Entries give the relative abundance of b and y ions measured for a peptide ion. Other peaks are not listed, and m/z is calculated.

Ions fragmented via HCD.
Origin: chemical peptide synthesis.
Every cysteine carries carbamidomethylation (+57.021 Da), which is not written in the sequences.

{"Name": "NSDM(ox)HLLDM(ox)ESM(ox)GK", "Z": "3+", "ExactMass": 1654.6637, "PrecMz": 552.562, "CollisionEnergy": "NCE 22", "m_z": [147.113, 202.082, 204.134, 284.126, 301.105, 317.109, 351.170, 357.643, 357.647, 414.189, 415.157, 438.202, 471.699, 471.703, 528.241, 545.221, 567.244, 596.770, 601.203, 609.742, 653.258, 670.288, 714.280, 714.288, 726.776, 727.802, 755.286, 771.318, 827.372, 829.307, 942.391, 942.399, 1055.475], "height": [2, 38, 5, 1, 1, 4, 3, 25, 25, 13, 27, 22, 22, 22, 8, 10, 24, 9, 6, 6, 1, 23, 21, 21, 1, 100, 1, 66, 5, 26, 10, 10, 1], "annotation": ["y1", "b2", "y2", "y5++", "b5++", "b3", "y3", "y6++", "b6++", "b7++", "y7++", "y4", "y8++", "b8++", "y9++", "b9++", "y5", "y10++", "b5", "b10++", "b11++", "y11++", "y6", "b6", "b12++", "y12++", "b13++", "y13++", "b7", "y7", "y8", "b8", "y9"]}

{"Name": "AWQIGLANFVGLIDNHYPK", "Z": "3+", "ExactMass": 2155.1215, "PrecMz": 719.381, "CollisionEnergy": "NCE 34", "m_z": [147.113, 244.166, 258.124, 386.182, 387.182, 407.229, 528.777, 544.288, 556.288, 658.331, 708.867, 744.386, 773.358, 829.438, 886.442, 999.526, 1056.547, 1155.616, 1302.684, 1416.727], "height": [46, 63, 100, 64, 18, 23, 10, 11, 12, 28, 18, 26, 28, 24, 30, 13, 93, 33, 17, 12], "annotation": ["y1", "y2", "b2", "b3", "y6++", "y3", "y9++", "y4", "b5", "y5", "y12++", "y13++", "y6", "y15++", "y7", "y8", "y9", "y10", "y11", "y12"]}

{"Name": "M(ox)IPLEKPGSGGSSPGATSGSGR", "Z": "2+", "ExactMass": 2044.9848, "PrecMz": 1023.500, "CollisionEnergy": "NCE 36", "m_z": [175.119, 261.127, 358.180, 376.194, 463.226, 471.264, 564.274, 659.803, 723.850, 788.372, 789.385, 876.417, 893.440, 963.449, 1020.470, 1077.492, 1164.524, 1221.545, 1318.598, 1446.693, 1575.736, 1785.873], "height": [3, 7, 5, 2, 2, 2, 2, 7, 10, 3, 15, 4, 16, 3, 3, 6, 6, 10, 100, 11, 5, 7], "annotation": ["y1", "b2", "b3", "y4", "y5", "b4", "y6", "y16++", "y17++", "y18++", "y9", "y10", "y20++", "y11", "y12", "y13", "y14", "y15", "y16", "y17", "y18", "y20"]}

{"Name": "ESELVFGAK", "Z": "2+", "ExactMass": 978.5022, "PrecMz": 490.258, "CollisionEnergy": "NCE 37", "m_z": [147.113, 211.624, 217.082, 218.150, 261.158, 275.171, 317.700, 346.124, 422.240, 425.737, 459.209, 521.308, 634.392, 763.435, 850.467], "height": [29, 1, 11, 22, 1, 64, 1, 3, 100, 1, 1, 44, 19, 6, 3], "annotation": ["y1", "y4++", "b2", "y2", "y5++", "y3", "y6++", "b3", "y4", "y8++", "b4", "y5", "y6", "y7", "y8"]}

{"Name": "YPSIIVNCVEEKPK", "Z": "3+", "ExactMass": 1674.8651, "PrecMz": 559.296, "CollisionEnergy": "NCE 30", "m_z": [147.113, 244.166, 261.123, 365.211, 372.261, 445.226, 461.239, 501.303, 502.247, 551.782, 574.324, 608.324, 630.346, 664.866, 673.392, 708.382, 729.414, 756.908, 787.435, 889.445, 947.466, 1003.488, 1102.556, 1215.640], "height": [34, 38, 29, 23, 13, 20, 6, 22, 22, 23, 23, 28, 100, 32, 25, 73, 40, 75, 19, 25, 6, 27, 24, 6], "annotation": ["y1", "y2", "b2", "y6++", "y3", "y7++", "b4", "y4", "y8++", "y9++", "b5", "y10++", "y5", "y11++", "b6", "y12++", "y6", "y13++", "b7", "y7", "b8", "y8", "y9", "y10"]}

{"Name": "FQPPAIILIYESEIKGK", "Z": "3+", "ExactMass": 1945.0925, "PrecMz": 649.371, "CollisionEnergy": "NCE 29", "m_z": [147.113, 204.134, 276.134, 332.229, 445.313, 654.361, 661.388, 787.464, 790.430, 835.990, 880.529, 953.494, 1066.578, 1179.662, 1292.746], "height": [2, 2, 19, 2, 2, 1, 2, 8, 2, 100, 2, 6, 2, 2, 1], "annotation": ["y1", "y2", "b2", "y3", "y4", "b6", "y6", "y14++", "y7", "y15++", "b8", "y8", "y9", "y10", "y11"]}

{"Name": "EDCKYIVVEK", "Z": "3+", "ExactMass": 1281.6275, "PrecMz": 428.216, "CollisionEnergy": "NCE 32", "m_z": [147.113, 188.116, 237.650, 245.077, 276.155, 294.192, 375.224, 405.107, 439.771, 474.292, 519.786, 533.202, 577.300, 587.376, 696.266, 750.440, 809.350, 878.535], "height": [74, 3, 5, 3, 78, 2, 84, 4, 2, 100, 6, 5, 2, 16, 16, 10, 4, 2], "annotation": ["y1", "y3++", "y4++", "b2", "y2", "y5++", "y3", "b3", "y7++", "y4", "y8++", "b4", "y9++", "y5", "b5", "y6", "b6", "y7"]}

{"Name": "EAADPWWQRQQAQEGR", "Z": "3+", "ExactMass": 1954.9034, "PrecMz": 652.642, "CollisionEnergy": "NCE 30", "m_z": [175.119, 201.087, 232.140, 272.124, 361.183, 387.151, 486.752, 489.242, 550.781, 560.279, 643.821, 688.337, 736.861, 785.387, 816.396, 842.901, 878.419, 913.938], "height": [1, 6, 3, 1, 1, 1, 7, 1, 15, 3, 34, 1, 15, 100, 1, 9, 11, 2], "annotation": ["y1", "b2", "y2", "b3", "y3", "b4", "y8++", "y4", "y9++", "y5", "y10++", "y6", "y11++", "y12++", "y7", "y13++", "y14++", "y15++"]}